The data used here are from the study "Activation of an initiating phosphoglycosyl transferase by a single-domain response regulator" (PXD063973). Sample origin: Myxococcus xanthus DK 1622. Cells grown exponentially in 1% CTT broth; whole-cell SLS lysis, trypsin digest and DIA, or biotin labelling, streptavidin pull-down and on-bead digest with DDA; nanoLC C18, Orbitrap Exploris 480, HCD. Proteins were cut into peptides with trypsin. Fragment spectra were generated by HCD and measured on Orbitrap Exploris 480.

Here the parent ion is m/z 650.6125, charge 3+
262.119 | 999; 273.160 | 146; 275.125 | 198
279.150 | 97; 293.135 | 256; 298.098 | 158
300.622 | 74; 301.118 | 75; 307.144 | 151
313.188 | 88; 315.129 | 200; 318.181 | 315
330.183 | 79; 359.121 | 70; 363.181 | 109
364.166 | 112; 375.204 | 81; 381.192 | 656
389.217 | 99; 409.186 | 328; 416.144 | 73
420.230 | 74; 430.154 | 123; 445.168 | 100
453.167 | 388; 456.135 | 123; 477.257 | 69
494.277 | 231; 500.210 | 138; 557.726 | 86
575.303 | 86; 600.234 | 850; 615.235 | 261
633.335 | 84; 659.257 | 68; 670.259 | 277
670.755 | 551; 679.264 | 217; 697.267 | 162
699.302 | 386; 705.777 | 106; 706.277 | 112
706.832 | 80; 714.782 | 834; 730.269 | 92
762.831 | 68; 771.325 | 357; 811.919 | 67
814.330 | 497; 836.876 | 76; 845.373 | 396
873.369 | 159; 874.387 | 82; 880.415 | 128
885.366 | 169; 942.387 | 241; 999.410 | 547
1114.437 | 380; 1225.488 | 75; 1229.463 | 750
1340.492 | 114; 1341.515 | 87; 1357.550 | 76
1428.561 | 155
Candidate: GFGFIAQDDGGADVFC(cam)HH
Confidence: 0.99
Chemical formula: C86H116N24O27S | Theoretical neutral mass: 1948.8162 Da | Mass error: -0.3 ppm | Intensity explained: 79% | Bond coverage: 15 of 17 | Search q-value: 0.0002 | Source protein: Cold-shock protein CspA (cspA, Q1DBV4) | Taxon: Myxococcus xanthus | Specificity: one end was not made by the enzyme | Order taken from the database: G1-F2
Fragment matches: 262.119 is b3, 275.125 is y2-H2O, 293.135 is y2, 298.098 is int. C(cam)H, 300.622 is y4(2+), 313.188 is int. IAQ, 315.129 is int. AQD, 318.181 is int. GFI, 359.121 is int. QDD, 381.192 is a4, 389.217 is int. GFIA, 409.186 is b4, 430.154 is int. AQDD, 445.168 is int. FC(cam)H, 453.167 is y3, 500.210 is y9(2+), 557.726 is y10(2+), 600.234 is y4, 615.235 is y11(2+), 670.259 is y12-H2O(2+), 670.755 is y12-NH3(2+), 679.264 is y12(2+), 699.302 is y5, 705.777 is y13-H2O(2+), 706.277 is y13-H2O(2+)+i, 714.782 is y13(2+), 771.325 is y14(2+), 814.330 is y6, 873.369 is y16(2+), 885.366 is y7, 942.387 is y8, 999.410 is y9, 1114.437 is y10, 1229.463 is y11, 1340.492 is y12-NH3, 1428.561 is y13